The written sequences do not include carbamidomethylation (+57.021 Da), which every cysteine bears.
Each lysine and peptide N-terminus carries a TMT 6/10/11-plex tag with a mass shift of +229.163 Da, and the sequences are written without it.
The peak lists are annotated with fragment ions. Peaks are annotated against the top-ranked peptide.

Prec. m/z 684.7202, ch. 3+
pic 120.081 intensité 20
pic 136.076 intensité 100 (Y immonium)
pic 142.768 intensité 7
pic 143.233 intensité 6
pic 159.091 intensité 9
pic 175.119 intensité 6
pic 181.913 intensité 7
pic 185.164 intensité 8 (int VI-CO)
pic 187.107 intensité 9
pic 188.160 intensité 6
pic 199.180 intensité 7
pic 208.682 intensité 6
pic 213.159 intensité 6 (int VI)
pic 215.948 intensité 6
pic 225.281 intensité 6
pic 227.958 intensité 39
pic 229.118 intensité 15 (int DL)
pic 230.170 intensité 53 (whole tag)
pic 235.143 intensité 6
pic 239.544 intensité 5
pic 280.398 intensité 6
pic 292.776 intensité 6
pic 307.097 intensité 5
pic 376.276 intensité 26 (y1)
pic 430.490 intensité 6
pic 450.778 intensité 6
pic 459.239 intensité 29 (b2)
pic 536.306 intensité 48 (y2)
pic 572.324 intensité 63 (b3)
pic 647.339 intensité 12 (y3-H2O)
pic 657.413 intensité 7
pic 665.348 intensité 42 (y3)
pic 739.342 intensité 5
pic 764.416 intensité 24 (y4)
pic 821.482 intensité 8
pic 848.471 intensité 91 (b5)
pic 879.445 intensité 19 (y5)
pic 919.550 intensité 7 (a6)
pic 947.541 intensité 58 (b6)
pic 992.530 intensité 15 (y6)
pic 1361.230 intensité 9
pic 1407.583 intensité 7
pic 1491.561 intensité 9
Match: NDLIYVIIDVECK
Conf.: confident
Not ruled out: none
Chemical formula: C87[13C]8H156N18[15N]2O27S; Matched intensity: 74%; Backbone bonds with an ion: 10 of 12; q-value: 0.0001; Source protein: Cytosolic Prostaglandin E synthase (cPges, Q9VH95); Location: 18-30; Organism: Drosophila melanogaster; Precursor neutral mass: 2051.139 Da; Order not shown by the fragments: N1-D2, I4-Y5

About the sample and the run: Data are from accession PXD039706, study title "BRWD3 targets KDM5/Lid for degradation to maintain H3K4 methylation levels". This sample is of Drosophila melanogaster origin. Sample details: material: embryos; time: 18-24 h after egg laying; extract: anti-HA immunoprecipitation; mixed conditions: BRWD3-HA IP and Oregon-R control IP, 3 replicates each. For digestion, trypsin was used. Mass spectrometer Orbitrap Fusion, fragmentation HCD.